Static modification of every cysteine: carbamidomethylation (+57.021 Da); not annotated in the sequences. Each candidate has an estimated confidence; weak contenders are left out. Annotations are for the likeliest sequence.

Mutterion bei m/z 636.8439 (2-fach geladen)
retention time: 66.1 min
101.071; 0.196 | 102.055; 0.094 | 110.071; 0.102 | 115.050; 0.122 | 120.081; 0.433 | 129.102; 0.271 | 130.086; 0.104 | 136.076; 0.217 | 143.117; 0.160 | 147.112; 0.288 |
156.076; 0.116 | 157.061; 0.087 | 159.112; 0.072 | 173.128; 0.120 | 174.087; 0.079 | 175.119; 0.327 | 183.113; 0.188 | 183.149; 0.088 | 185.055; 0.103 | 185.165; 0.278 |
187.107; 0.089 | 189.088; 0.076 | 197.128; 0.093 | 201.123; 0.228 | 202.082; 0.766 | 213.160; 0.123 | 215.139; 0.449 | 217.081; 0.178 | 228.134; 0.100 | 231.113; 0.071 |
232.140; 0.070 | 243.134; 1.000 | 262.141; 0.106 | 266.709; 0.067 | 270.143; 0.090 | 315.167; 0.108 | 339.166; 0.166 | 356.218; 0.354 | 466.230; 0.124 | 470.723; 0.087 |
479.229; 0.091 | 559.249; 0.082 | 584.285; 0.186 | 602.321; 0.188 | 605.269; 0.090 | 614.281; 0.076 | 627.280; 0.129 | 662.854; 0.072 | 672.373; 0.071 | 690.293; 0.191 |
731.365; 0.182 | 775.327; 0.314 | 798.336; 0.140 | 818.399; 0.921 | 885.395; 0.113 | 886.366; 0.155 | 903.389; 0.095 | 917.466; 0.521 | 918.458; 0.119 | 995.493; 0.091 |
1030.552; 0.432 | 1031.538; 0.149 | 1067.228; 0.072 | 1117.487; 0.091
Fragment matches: {"101.071": "imm. Q", "102.055": "imm. E", "175.119": "y1", "215.139": "a2", "243.134": "b2", "356.218": "b3", "602.321": "y5", "731.365": "y6", "818.399": "y7", "917.466": "y8", "1030.552": "y9"}
Match: LELVSEGQLER - high, 99%
Mods: none | Mass error: +0.9 ppm | Matched intensity: 38% | From protein: SCP domain-containing protein (AXG93_406s1220, A0A176VBE3) | Protein positions: 38-48 | Taxon: Marchantia polymorpha
Likely also present: SNLSEFDDVQGHDGFDK, 3+, precursor 637.28. Ions: y1 147.112, b2 202.082, y2 262.141, b3 315.167, y4 466.230, y8 903.389, y10 1117.487

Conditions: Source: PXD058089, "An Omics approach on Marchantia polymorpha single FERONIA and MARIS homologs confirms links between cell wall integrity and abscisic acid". Species of origin: Marchantia polymorpha. Sample conditions: run type: fraction series; material: thallus with rhizoids; pooled conditions: Tak-1, Tak-2, Mpfer-1, Mpmri-1; extract: strong cation exchange fractionation; fraction: SCX fraction 6. The protease here was trypsin. Instrument: Q Exactive Plus, HCD.